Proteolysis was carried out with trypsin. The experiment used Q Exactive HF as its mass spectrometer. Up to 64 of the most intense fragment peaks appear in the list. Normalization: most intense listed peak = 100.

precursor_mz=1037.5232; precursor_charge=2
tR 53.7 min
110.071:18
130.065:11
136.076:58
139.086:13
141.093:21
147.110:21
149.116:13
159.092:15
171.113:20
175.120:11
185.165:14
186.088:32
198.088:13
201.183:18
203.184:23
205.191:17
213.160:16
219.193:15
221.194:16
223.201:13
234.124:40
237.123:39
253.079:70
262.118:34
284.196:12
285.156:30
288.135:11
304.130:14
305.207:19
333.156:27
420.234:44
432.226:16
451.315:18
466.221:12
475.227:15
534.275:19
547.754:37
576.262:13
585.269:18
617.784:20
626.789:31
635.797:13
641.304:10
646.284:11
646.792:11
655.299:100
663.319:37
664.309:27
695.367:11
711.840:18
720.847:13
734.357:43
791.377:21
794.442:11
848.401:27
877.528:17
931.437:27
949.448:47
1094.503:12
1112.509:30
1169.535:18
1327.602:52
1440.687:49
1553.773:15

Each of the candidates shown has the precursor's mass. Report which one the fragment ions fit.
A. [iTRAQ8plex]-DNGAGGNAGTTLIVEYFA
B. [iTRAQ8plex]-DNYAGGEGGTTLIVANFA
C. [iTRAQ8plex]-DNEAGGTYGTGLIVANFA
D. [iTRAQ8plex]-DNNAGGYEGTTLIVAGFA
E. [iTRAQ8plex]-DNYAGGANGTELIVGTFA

It's C: [iTRAQ8plex]-DNEAGGTYGTGLIVANFA. Matched b and y ions: 3 for A, 6 for B, 13 for C, 3 for D and 3 for E.

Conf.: high
Peak identities:
ion	m/z
imm Y	136.076
AGG internal	186.088
y2	237.123
GLI internal	284.196
VAN internal	285.156
y3-H2O	333.156
b1	420.234
b2	534.275
b3-NH3	646.284
b3	663.319
b4	734.357
b5	791.377
b6	848.401
b7-H2O	931.437
b7	949.448
b8-H2O	1094.503
b8	1112.509
b9	1169.535
b11	1327.602
b12	1440.687
b13	1553.773